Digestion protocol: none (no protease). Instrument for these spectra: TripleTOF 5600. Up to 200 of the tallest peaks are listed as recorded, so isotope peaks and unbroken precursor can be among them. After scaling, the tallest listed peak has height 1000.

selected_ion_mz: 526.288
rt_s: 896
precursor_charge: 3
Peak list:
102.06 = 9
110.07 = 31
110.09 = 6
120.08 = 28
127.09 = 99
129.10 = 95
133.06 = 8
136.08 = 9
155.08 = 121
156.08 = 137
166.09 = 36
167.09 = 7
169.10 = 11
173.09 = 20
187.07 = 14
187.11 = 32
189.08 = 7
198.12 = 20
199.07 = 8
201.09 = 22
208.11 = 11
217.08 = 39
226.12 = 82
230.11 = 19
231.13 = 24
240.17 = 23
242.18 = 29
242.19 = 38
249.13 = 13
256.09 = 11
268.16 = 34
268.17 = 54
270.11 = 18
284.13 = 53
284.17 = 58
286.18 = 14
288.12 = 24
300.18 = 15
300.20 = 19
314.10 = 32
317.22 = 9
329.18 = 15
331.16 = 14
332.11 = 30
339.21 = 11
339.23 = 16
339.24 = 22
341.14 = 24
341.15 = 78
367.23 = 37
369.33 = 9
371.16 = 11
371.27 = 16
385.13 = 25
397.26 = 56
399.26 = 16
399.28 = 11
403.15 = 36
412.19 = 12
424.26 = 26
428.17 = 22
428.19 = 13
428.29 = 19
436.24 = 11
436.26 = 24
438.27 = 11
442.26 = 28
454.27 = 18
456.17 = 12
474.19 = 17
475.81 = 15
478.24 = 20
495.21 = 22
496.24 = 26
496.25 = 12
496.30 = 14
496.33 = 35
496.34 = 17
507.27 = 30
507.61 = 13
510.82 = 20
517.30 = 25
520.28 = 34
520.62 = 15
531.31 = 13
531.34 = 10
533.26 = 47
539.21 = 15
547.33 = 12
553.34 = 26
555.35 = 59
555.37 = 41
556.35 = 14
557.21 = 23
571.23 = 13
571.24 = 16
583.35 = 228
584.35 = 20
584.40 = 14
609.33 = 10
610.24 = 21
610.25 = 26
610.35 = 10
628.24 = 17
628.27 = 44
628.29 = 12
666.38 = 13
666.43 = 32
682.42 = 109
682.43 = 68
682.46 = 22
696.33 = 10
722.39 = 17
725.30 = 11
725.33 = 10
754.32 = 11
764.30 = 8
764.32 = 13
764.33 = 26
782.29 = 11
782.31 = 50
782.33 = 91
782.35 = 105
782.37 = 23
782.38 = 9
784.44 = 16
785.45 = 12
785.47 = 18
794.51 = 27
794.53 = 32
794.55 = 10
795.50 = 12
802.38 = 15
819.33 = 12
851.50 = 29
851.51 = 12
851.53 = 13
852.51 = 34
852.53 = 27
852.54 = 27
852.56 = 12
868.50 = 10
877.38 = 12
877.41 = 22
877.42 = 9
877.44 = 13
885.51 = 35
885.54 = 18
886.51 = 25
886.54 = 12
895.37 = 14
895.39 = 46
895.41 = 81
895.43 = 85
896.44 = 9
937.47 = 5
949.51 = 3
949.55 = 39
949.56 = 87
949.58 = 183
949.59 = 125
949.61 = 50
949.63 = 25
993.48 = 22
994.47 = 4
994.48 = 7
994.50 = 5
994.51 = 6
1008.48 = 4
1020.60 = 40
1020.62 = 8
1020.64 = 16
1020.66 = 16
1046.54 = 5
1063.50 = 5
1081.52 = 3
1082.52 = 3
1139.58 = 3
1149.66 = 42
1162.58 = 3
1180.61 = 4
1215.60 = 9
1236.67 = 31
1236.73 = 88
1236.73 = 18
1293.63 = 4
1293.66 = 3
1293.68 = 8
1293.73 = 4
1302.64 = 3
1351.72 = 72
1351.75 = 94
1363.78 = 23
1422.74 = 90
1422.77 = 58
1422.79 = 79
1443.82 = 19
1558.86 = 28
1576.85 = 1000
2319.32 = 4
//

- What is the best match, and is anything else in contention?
  GPADSEAPGLVSVIKH - very likely, 90%

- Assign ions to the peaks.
  m/z 102.06: E immonium
m/z 110.07: H immonium
m/z 127.09: a2+
m/z 155.08: b2+
m/z 156.08: y1+
m/z 198.12: a3+
m/z 208.11: b3-H2O+
m/z 226.12: b3+
m/z 284.13: int(PAD)
m/z 284.17: y2+
m/z 286.18: int(VSV)
m/z 341.15: b4+
m/z 367.23: int(PGLV)
m/z 397.26: y3+
m/z 399.26: int(LVSV)
m/z 428.17: b5+
m/z 428.29: int(SVIK)
m/z 496.33: y4+
m/z 507.27: y15+++
m/z 507.61: y15+++ 13C
m/z 510.82: y10++
m/z 520.28: p-H2O+++
m/z 520.62: p-H2O+++ 13C
m/z 539.21: b6-H2O+
m/z 557.21: b6+
m/z 583.35: y5+
m/z 610.25: b7-H2O+
m/z 628.27: b7+
m/z 682.43: y6+
m/z 725.30: b8+
m/z 764.33: b9-H2O+
m/z 782.33: b9+
m/z 795.50: y7+
m/z 852.53: y8+
m/z 877.41: b10-H2O+
m/z 895.41: b10+
m/z 949.58: y9+
m/z 994.47: b11+
m/z 1020.62: y10+
m/z 1063.50: b12-H2O+
m/z 1081.52: b12+
m/z 1082.52: b12+ 13C
m/z 1149.66: y11+
m/z 1162.58: b13-H2O+
m/z 1236.67: y12+
m/z 1293.66: b14+
m/z 1351.72: y13+
m/z 1422.77: y14+